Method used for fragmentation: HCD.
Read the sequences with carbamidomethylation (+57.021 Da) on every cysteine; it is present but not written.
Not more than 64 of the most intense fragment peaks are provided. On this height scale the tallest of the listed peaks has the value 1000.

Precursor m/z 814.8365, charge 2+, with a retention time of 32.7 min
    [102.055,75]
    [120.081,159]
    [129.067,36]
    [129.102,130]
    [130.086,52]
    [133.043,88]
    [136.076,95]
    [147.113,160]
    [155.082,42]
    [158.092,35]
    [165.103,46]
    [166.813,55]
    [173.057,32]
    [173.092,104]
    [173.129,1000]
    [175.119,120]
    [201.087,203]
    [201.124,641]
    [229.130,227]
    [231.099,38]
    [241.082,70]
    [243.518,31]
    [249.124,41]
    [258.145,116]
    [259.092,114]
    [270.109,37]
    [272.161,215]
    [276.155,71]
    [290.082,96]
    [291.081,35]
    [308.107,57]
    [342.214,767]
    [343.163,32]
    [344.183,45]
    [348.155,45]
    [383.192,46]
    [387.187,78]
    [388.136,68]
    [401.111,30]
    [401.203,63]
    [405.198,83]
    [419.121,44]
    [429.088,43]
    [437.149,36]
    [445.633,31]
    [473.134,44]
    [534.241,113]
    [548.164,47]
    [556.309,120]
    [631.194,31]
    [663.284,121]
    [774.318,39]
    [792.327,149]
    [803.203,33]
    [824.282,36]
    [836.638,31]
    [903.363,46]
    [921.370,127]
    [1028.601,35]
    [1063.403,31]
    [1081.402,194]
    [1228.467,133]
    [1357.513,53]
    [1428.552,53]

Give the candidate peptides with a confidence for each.
SLAEFCEEEEEEK, probability 99%

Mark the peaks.
102.055 -> imm(E); 120.081 -> imm(F); 129.102 -> y1-H2O; 130.086 -> y1-NH3; 133.043 -> imm(C(cam)); 147.113 -> y1; 173.092 -> int(AE-CO); 173.129 -> a2; 201.087 -> int(AE); 201.124 -> b2; 231.099 -> int(EE-CO); 241.082 -> int(EE-H2O); 258.145 -> y2-H2O; 259.092 -> int(EE); 272.161 -> b3; 276.155 -> y2; 290.082 -> int(CE); 308.107 -> int(FC); 348.155 -> int(AEF); 383.192 -> b4-H2O; 387.187 -> y3-H2O; 388.136 -> int(EEE); 401.111 -> int(CEE-H2O); 401.203 -> b4; 405.198 -> y3; 419.121 -> int(CEE); 437.149 -> int(EFC); 534.241 -> y4; 548.164 -> int(CEEE); 663.284 -> y5; 774.318 -> y6-H2O; 792.327 -> y6; 903.363 -> y7-H2O; 921.370 -> y7; 1081.402 -> y8; 1228.467 -> y9; 1357.513 -> y10; 1428.552 -> y11

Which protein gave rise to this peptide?
Protein FAM114A2 (FAM114A2, Q9NRY5), residues 291 to 303.

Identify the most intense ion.
At m/z 173.129 the ion is a2, which denotes the first 2 residues (SL), charge 1+, minus CO.

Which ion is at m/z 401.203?
Ion: b4. m/z: 401.203. Corresponds to the first 4 residues (SLAE), charge 1+.

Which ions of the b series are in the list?
b2, b3 and b4.